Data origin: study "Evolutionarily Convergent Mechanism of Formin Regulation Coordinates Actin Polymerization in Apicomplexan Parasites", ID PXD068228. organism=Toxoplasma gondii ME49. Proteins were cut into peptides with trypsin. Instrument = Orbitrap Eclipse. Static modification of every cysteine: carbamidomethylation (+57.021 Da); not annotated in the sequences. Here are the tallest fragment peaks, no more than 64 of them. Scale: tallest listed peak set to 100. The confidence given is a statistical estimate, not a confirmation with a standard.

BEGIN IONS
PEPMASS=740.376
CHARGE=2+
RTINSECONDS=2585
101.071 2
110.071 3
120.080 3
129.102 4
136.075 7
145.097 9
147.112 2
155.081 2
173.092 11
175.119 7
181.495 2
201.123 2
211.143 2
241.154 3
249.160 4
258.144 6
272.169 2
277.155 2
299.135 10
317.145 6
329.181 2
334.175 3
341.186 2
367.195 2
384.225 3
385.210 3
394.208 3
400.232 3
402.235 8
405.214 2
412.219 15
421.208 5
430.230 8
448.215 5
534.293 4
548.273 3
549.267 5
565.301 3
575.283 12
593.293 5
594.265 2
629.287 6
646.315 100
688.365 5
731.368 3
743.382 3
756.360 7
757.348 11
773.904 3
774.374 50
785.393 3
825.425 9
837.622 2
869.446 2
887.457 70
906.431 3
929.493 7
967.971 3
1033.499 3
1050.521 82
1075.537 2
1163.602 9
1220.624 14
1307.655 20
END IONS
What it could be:
  TASGLYLQPTGSER (confident, 99%)
Theoretical neutral mass: 1478.7365 Da; Backbone bonds with an ion: 10 of 13; Organism: Toxoplasma gondii; Precursor neutral mass: 1478.737 Da; Residues whose order the peaks leave open: T1-A2, G11-E13
Annotated peaks: [(101.071, "Imm-Q"), (136.075, "Imm-Y"), (145.097, "a2"), (155.081, "b2-H2O"), (173.092, "b2"), (175.119, "y1"), (249.160, "int(LY-CO)"), (258.144, "int(SGL)"), (277.155, "int(LY)"), (299.135, "b4-H2O"), (317.145, "b4"), (329.181, "int(ASGL)"), (334.175, "int(GLY)"), (402.235, "a5"), (405.214, "int(YLQ)"), (412.219, "b5-H2O"), (421.208, "int(SGLY)"), (430.230, "b5"), (448.215, "y4"), (549.267, "y5"), (565.301, "a6"), (575.283, "b6-H2O"), (593.293, "b6"), (629.287, "y6-NH3"), (646.315, "y6"), (688.365, "b7-H2O"), (731.368, "precursor-H2O^2+"), (756.360, "y7-H2O"), (757.348, "y7-NH3"), (774.374, "y7"), (869.446, "y8-H2O"), (887.457, "y8"), (1033.499, "y9-NH3"), (1050.521, "y9"), (1163.602, "y10"), (1220.624, "y11"), (1307.655, "y12")]